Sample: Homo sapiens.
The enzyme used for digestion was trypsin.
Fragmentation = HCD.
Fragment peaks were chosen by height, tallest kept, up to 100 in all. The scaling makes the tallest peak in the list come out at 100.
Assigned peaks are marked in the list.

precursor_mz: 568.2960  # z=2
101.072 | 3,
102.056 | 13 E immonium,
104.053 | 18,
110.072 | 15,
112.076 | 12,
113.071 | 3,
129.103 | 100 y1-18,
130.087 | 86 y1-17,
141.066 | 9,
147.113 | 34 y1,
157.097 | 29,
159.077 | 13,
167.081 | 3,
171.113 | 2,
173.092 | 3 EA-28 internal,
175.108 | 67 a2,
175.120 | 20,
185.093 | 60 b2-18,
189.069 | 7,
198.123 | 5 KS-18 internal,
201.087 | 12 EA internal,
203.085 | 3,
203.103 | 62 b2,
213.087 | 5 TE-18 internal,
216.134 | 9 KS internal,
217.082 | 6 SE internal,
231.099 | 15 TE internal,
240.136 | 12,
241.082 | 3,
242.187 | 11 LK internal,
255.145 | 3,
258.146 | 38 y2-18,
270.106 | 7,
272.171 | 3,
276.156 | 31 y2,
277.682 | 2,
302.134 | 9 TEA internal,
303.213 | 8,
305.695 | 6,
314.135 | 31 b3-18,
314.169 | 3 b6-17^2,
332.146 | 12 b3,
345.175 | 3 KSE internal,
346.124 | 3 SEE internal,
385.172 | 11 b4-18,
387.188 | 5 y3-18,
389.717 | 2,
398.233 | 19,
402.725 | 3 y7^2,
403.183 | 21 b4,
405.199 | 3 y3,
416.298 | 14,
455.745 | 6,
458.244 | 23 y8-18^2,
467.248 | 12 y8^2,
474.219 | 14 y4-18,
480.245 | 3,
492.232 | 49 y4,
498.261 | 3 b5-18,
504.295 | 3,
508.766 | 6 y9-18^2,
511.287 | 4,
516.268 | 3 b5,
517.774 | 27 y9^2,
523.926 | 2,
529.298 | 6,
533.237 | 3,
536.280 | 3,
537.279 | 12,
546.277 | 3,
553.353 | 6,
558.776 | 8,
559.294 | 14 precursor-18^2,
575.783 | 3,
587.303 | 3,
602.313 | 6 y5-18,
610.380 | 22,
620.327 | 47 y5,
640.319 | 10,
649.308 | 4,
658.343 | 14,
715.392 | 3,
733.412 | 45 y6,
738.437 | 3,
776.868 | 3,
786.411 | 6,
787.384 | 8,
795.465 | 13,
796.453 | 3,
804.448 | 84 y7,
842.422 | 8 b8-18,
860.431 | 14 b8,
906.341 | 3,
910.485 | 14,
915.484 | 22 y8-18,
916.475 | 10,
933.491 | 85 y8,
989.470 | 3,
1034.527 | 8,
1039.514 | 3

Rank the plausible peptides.
TTEALKSEEK
Posterior probability: 99%

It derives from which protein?
Centrosomal protein of 170 kDa (CEP170, Q5SW79), residues 154 to 163.

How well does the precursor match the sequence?
From the calculated m/z, 568.2957, an error of +0.5 ppm follows.

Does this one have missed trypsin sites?
1, C-terminal to K6.

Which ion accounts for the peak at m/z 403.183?
The m/z 403.183 peak is b4, meaning the first 4 residues (TTEA), charge 1+.